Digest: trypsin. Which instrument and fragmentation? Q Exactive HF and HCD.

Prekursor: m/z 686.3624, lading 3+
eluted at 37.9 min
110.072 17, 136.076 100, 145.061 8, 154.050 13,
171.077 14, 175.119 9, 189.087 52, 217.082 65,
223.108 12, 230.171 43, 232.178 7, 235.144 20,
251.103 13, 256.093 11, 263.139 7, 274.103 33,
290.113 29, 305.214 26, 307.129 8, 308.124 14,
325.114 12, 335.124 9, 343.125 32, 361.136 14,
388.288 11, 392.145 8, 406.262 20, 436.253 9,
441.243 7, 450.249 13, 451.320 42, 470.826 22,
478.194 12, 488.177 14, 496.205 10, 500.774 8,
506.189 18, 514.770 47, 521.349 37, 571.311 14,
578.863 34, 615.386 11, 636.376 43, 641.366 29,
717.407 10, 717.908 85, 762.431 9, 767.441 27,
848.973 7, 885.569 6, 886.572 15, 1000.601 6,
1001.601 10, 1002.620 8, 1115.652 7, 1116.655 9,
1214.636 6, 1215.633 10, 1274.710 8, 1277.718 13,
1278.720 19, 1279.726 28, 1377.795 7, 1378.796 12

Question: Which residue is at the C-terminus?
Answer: Lysine (K)

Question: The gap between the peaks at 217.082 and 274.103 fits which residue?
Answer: The gap comes to 57.021. The residue that fits is glycine (G), residue mass 57.021.

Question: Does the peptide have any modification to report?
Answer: Yes. Modification entry: a TMTpro tag on K12 and a TMTpro tag on K13.

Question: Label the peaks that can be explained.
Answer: 451.320 = y1 +K[TMTpro], 470.826 = y3(2+) +GK[TMTpro], 521.349 = y4(2+) +T, 578.863 = y5(2+) +D, 636.376 = y6(2+) +D, 717.908 = y7(2+) +Y, 767.441 = y8(2+) +V, 848.973 = y9(2+) +Y, 217.082 = b2 +SE, 274.103 = b3 +G, 361.136 = b4 +S, 256.093 = b3-H2O, 343.125 = b4-H2O, 506.189 = b5-H2O, 189.087 = a2, 145.061 = internal GS, 223.108 = internal SY-CO, 235.144 = internal YV-CO, 251.103 = internal SY, 263.139 = internal YV, 290.113 = internal GSY-H2O, 308.124 = internal GSY, 136.076 = immonium Y, 305.214 = tag ion

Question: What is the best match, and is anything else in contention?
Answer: SEGSYVYDDTGK[TMTpro]K[TMTpro] (0.99)

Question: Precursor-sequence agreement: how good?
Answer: The computed m/z is 686.3609; the error is therefore +2.1 ppm.

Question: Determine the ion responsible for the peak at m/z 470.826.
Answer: m/z 470.826, ion y3(2+), the last 3 residues (GKK), charge 2+.